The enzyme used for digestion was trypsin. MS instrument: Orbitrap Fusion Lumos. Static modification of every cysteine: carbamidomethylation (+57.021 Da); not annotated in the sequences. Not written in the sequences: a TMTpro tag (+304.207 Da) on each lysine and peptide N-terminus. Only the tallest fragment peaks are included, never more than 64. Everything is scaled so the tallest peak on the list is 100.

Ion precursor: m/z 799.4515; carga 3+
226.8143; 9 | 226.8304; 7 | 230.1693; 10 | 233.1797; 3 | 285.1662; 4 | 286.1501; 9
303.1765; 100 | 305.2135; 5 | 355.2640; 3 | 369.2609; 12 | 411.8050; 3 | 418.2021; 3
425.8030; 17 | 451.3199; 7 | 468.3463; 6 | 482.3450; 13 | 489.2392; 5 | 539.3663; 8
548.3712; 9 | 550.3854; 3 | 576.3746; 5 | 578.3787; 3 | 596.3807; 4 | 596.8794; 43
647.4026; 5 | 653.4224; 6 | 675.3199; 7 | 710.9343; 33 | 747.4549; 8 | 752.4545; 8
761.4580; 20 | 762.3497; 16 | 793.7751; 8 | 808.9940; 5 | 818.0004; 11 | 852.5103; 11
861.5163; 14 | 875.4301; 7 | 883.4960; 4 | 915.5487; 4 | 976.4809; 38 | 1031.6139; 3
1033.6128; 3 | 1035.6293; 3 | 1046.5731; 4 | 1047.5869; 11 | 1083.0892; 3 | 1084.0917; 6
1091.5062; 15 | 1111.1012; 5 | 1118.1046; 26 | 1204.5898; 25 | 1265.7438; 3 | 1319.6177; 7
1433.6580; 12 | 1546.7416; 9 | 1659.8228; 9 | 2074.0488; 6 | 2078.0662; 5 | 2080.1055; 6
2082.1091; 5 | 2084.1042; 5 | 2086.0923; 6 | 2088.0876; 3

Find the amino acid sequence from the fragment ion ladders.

The 3+ precursor ion, m/z 799.4515, has neutral mass 2395.333 Da.

Series: y; read from: C-terminus; start: water plus a proton (19.018):
y2 303.1765: +284.1587 = a gap that may be Q + R (this step gives no order)
y3 418.2021: +115.0256 = D
y4 489.2392: +71.0371 = A
y5 675.3199: +186.0807 = W
y6 762.3497: +87.0298 = S
y7 875.4301: +113.0804 = L/I
y8 976.4809: +101.0508 = T
y9 1091.5062: +115.0253 = D
y10 1204.5898: +113.0836 = L/I
y11 1319.6177: +115.0279 = D
y12 1433.6580: +114.0403 = N
y13 1546.7416: +113.0836 = L/I
y14 1659.8228: +113.0812 = L/I
Beyond the last y ion, up to the whole peptide (MH+): 736.52 = K(+304.21) with the terminal +304.21

Combined: KLLNDLDTLSWAD<284.1587>. These steps give only the mass of each gap. L stands for leucine or isoleucine, which have the same mass.

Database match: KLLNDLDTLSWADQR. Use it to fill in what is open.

The gap of 284.1587 is QR, calculated 284.160.
Calculated mass 2395.336 Da; observed 2395.333 Da.

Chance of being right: 99%
Identified fragments:
303.1765 → y2
596.8794 → b5(2+)
976.4809 → y8
710.9343 → b7(2+)
1204.5898 → y10
761.4580 → b8(2+)
425.8030 → b2(2+)
762.3497 → y6
1091.5062 → y9
861.5163 → b10(2+)
482.3450 → b3(2+)
1433.6580 → y12
369.2609 → b1(2+)
852.5103 → b10-H2O(2+)
818.0004 → b9(2+)
1047.5869 → b13(2+)
286.1501 → y2-NH3
1546.7416 → y13
1659.8228 → y14
793.7751 → prec-NH3(3+)
539.3663 → b4(2+)
752.4545 → b8-H2O(2+)
1319.6177 → y11
675.3199 → y5
875.4301 → y7
653.4224 → b6(2+)
489.2392 → y4
305.2135 → cleaved tag
808.9940 → b9-H2O(2+)
285.1662 → y2-H2O
418.2021 → y3